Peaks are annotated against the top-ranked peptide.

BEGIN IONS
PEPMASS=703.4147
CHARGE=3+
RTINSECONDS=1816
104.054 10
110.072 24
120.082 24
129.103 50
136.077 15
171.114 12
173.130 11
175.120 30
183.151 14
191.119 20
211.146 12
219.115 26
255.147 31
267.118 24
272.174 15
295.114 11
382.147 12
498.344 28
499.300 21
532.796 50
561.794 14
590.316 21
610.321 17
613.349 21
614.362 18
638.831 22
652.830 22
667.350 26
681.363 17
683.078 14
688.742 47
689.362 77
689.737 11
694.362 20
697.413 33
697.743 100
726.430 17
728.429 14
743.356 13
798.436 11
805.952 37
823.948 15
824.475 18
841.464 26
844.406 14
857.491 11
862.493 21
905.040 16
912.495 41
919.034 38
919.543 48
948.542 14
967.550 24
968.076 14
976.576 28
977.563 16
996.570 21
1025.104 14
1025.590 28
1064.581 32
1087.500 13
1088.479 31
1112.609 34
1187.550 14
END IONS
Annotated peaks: 175.120 is y1 +R, 272.174 is y2 +P, 498.344 is y4 +LL, 728.429 is y6 +TE, 857.491 is y7 +E, 976.576 is y18(2+), 614.362 is b6, 805.952 is b15(2+), 862.493 is b16(2+) +L, 919.034 is b17(2+) +L, 967.550 is b18(2+) +P, 255.147 is y2-NH3, 996.570 is y8-NH3, 697.413 is parent-H2O(3+), 697.743 is parent-NH3(3+), 919.543 is b17(2+)+i
Top hit: RGSVLTPLGTLRETELLPR
Conf.: very likely
Mods: none | Chemical formula: C92H162N28O28 | Source protein: Glycerol-3-phosphate dehydrogenase (DEACI_1302, A0A8S0W7E1) | Protein's organism: Acididesulfobacillus acetoxydans | Precursor neutral mass: 2107.222 Da | Stretches of unproven order: G2-T6, P7-R12, T14-E15
Probably co-isolated: MYSLADLNPVQR (2+), giving 295.114 is b2, 382.147 is b3, 499.300 is y4, 613.349 is y5, 726.430 is y6, 912.495 is y8, 1112.609 is y10

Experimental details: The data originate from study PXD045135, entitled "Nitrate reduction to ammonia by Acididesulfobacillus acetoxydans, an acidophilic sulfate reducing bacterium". The origin of the sample is Acididesulfobacillus acetoxydans. Sample conditions: strain: DSM 29876; material: cells; medium: anoxic basal medium with glycerol and yeast extract; time: mid-exponential phase; treatment: sulfate as electron acceptor (20 mM sulfate). The protease here was trypsin. Data were collected with HCD fragmentation on Orbitrap Exploris 480.